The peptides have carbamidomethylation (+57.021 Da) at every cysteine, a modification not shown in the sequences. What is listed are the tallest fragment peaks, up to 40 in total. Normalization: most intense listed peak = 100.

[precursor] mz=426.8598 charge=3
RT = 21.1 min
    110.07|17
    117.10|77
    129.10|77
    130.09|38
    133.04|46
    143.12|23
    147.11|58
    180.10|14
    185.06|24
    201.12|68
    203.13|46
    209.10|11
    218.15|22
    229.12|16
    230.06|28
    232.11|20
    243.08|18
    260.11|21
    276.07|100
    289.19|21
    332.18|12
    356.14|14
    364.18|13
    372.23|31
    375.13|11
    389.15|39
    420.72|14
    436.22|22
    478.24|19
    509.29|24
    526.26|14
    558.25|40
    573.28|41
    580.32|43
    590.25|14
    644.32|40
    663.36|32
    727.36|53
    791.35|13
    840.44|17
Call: VCDLM[Oxidation]AHM[Oxidation]AAK (prob. 98%)
Elemental formula: C51H87N15O17S3
Theoretical neutral mass: 1277.5567 Da
Bond coverage: 10 of 10
Measured neutral mass: 1277.558 Da
Fragment assignments: H immonium 110.07, y1-H2O 129.10, y1-NH3 130.09, C(cam) immonium 133.04, y1 147.11, y2-NH3 201.12, y2 218.15, a2 232.11, b2 260.11, y3 289.19, internal-M[Oxidation]AH 356.14, y4-CH4SO 372.23, b3 375.13, internal-CDL 389.15, y4 436.22, y5-CH4SO 509.29, y10-CH4SO(2+) 558.25, y5 573.28, y6-CH4SO 580.32, y10(2+) 590.25, y6 644.32, y7-CH4SO 727.36, y7 791.35, y8-CH4SO 840.44

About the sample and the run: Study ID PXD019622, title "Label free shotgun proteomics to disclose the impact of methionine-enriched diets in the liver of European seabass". Sample: Dicentrarchus labrax. Sample details: material: liver; time: 85 days of feeding. For digestion, trypsin was used. Measurements were performed with Q Exactive as the instrument.